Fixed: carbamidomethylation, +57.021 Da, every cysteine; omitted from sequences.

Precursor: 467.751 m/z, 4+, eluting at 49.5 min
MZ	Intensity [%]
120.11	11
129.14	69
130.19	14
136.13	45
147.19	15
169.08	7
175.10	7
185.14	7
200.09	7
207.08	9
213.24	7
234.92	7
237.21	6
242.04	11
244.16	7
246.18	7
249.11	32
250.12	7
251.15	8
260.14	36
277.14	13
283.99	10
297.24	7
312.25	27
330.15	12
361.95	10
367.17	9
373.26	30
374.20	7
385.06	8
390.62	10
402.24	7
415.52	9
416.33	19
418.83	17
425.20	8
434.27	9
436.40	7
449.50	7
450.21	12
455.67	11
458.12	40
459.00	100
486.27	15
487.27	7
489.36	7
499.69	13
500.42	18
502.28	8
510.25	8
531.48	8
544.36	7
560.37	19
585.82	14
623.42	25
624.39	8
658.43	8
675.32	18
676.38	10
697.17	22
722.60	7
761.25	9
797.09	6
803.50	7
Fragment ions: {"120.11": "imm F", "129.14": "y1-H2O", "136.13": "imm Y", "147.19": "y1", "249.11": "a2", "260.14": "y2", "277.14": "b2", "312.25": "b5(2+)", "330.15": "y10(3+) or b3-H2O", "402.24": "y8(2+)", "459.00": "y9(2+)", "486.27": "y5-NH3", "487.27": "y5-NH3 M+1", "560.37": "y6", "585.82": "y16(3+)", "623.42": "b5 or y12(2+)", "675.32": "y7", "676.38": "y7 M+1", "697.17": "y13(2+)", "761.25": "y14(2+)", "803.50": "y8"}
Peptide: LYAKFEEALKN(+0.98)GAGDLK
Match probability: 0.95
Modified residues: deamidation on N11 | Formula: C85H134N20O27 | Cleavages seen: 11 of 16 | Neutral mass: 1866.975 Da | Order not fixed by the main ion series: E6-A8, G12-D15

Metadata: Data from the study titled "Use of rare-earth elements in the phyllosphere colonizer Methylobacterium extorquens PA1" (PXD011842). Organism of origin: Methylorubrum extorquens PA1. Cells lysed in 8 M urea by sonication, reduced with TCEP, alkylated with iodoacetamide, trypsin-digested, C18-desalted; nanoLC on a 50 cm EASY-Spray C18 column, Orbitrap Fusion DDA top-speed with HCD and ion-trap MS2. Sample details: strain: PA1; material: bacterial cells; setting: in planta (Arabidopsis thaliana phyllosphere). Peptides were produced with trypsin as the protease. Fragment spectra were generated by HCD and measured on Orbitrap Fusion. MS2 resolution: low (0.5 m/z tolerance).